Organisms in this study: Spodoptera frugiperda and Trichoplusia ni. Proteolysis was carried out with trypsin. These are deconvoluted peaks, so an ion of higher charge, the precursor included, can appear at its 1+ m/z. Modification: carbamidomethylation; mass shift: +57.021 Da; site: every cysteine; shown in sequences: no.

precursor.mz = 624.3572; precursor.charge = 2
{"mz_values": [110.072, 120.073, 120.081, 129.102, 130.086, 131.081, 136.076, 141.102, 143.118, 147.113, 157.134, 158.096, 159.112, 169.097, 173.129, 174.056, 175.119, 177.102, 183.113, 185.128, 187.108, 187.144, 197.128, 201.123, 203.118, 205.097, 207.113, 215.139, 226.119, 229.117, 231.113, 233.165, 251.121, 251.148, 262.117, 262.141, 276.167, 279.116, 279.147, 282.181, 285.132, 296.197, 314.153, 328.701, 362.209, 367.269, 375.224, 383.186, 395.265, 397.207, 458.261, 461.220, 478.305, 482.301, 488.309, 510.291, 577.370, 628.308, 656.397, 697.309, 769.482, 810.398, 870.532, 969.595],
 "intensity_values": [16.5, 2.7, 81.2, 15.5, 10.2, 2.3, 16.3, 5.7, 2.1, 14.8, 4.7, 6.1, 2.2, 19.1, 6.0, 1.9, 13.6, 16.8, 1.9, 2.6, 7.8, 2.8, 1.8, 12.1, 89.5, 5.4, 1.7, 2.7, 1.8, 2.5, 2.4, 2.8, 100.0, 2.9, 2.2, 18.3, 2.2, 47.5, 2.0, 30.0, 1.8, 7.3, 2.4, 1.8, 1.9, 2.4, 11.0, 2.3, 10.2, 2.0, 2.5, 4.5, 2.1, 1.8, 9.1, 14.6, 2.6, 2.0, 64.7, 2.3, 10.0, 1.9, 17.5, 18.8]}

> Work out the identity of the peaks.
120.081 imm. F
129.102 y1-H2O
130.086 y1-NH3
141.102 PA-CO internal
147.113 y1
157.134 AL-CO internal
169.097 PA internal
173.129 VT-CO internal
183.113 VT-H2O internal
185.128 AL internal
187.144 TL-CO internal
197.128 TL-H2O internal
201.123 VT internal
215.139 TL internal
229.117 LD internal
251.121 a2
262.141 y2
279.116 b2
282.181 LPA internal
328.701 y6(2+)
375.224 y3
395.265 LPAL internal
461.220 b4-H2O
488.309 y4
510.291 PALLD internal
656.397 y6
769.482 y7
870.532 y8
969.595 y9

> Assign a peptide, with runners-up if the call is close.
FMVTLPALLDK [99%]